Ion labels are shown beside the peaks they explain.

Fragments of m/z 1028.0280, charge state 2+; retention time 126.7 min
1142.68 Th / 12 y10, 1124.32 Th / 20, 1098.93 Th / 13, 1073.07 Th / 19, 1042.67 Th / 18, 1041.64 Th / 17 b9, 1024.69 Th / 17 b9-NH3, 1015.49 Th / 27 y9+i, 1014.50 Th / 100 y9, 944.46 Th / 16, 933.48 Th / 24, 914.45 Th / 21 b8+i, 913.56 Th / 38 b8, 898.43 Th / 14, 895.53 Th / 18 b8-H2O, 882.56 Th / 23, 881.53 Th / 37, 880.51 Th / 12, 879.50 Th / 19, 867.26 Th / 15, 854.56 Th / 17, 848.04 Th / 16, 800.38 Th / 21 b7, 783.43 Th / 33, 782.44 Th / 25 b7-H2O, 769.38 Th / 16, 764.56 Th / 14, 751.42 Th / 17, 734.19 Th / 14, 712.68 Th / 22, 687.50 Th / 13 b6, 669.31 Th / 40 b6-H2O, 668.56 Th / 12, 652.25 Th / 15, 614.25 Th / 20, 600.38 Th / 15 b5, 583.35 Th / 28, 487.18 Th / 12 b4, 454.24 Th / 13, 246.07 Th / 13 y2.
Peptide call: EVEEISLLQPQVEESVLN
Probability correct: 90%
Mods: none; Precursor error: -0.2 ppm; Cleavages seen: 7 of 17; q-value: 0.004; Source protein: Nucleolar protein 56 (NOP56, O00567); Protein positions: 21-38; Species: Homo sapiens; Residues whose order the peaks leave open: E1-E4, P10-V16, L17-N18

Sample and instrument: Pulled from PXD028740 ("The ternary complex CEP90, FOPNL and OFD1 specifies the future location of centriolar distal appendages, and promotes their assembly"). The specimen is from Homo sapiens. The sample: strain: HEK293 Flp-In T-REx; material: centrosome-nucleus complexes; extract: streptavidin pull-down (BioID). Digestion: trypsin. Spectra from Orbitrap Fusion, fragmentation method CID. Fragment tolerance: 0.5 m/z.